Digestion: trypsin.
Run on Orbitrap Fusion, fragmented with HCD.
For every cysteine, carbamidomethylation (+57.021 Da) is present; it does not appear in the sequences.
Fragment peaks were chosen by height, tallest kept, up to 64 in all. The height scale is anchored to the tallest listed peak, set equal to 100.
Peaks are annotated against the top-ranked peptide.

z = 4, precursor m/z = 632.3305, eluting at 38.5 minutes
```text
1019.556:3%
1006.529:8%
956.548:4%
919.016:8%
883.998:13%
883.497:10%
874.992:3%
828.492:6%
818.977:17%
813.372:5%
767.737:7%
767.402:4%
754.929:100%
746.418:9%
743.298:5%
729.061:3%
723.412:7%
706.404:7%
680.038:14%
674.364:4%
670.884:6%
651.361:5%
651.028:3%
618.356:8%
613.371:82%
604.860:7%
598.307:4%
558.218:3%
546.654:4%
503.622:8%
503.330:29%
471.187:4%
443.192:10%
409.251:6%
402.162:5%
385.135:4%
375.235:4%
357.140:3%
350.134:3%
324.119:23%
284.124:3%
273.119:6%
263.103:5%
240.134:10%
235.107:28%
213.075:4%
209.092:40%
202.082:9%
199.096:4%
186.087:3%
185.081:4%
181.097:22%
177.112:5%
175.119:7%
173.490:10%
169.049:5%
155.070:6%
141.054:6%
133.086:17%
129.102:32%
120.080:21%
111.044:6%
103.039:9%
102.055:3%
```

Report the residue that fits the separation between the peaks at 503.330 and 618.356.
The observed gap, 115.026, agrees with the residue mass of aspartate (D), 115.027.

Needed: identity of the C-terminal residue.
Residue: arginine (R).

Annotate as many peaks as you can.
y13++ (754.929), y10++ (613.371), b2-H2O (209.092), y4 (503.330), int(FS) (235.107), b3-H2O (324.119), F immonium (120.080), y14++ (818.977), y18+++ (680.038), y15++ iso1 (883.998), y15++ (883.497), y13-NH3++ (746.418), int(SN) (202.082), y16++ (919.016), y5 (618.356), y13+++ (503.622), y1 (175.119), y20+++ iso1 (767.737), y10-NH3++ (604.860), y12++ (706.404), int(SNA) (273.119), y7 (828.492), y10+++ (409.251), y11++ (670.884), int(DF) (263.103), y17+++ iso1 (651.361), int(SNAE) (402.162), b7-H2O (743.298), y20+++ (767.402), b4-H2O (471.187), y8 (956.548), y3 (375.235), b5-H2O (558.218), y19+++ (729.061), y17+++ (651.028), int(PAD) (284.124), int(NA) (186.087), a1 (102.055), y18++ (1019.556), y15-NH3++ (874.992), int(DFS) (350.134)

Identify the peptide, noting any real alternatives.
1. EPDFSNAEKPADIRQPIDKVTR (prob. 99%)

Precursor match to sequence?
Referenced to the computed m/z of 632.3291, the error is +2.2 ppm.

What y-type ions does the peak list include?
y1, y3, y4, y5, y7, y8, y10, y11, y12, y13, y14, y15, y16, y17, y18, y19 and y20.